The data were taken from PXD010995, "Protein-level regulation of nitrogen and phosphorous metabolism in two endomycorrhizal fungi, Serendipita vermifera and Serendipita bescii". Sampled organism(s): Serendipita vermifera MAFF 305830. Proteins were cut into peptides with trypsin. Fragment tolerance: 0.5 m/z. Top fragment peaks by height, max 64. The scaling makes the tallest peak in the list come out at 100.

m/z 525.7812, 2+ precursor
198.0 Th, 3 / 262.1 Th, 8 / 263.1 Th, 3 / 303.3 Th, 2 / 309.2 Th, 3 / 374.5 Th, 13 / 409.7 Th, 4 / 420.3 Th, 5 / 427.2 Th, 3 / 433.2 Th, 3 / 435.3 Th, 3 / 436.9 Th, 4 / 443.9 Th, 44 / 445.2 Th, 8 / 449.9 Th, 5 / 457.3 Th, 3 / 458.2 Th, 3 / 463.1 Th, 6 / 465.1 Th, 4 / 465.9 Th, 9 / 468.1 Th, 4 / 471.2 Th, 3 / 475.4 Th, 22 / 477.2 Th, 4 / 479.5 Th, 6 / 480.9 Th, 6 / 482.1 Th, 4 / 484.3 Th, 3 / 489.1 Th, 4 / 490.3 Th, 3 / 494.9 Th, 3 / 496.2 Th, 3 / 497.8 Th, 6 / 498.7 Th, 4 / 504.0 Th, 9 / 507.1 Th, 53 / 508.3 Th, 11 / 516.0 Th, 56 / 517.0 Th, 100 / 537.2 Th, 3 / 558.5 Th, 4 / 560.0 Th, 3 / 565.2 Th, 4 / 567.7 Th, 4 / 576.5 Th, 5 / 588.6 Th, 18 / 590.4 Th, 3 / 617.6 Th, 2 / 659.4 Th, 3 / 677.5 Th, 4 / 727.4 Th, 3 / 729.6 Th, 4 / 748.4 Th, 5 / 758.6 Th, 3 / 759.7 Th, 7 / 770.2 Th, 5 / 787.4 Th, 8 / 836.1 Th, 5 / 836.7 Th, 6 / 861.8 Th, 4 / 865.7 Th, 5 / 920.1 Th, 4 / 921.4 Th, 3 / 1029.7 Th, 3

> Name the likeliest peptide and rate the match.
{"VDTFITAAGR": "98%"}

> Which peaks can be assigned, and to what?
prec-H2O++	517.0
y5	475.4
y6	588.6
y4	374.5
y8	836.7
b5	576.5
b5-H2O	558.5
b6	677.5
y3	303.3

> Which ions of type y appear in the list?
y3, y4, y5, y6 and y8.

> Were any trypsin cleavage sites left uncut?
Count: 0.

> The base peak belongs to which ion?
m/z 517.0 corresponds to prec-H2O++, i.e. the whole peptide after loss of water.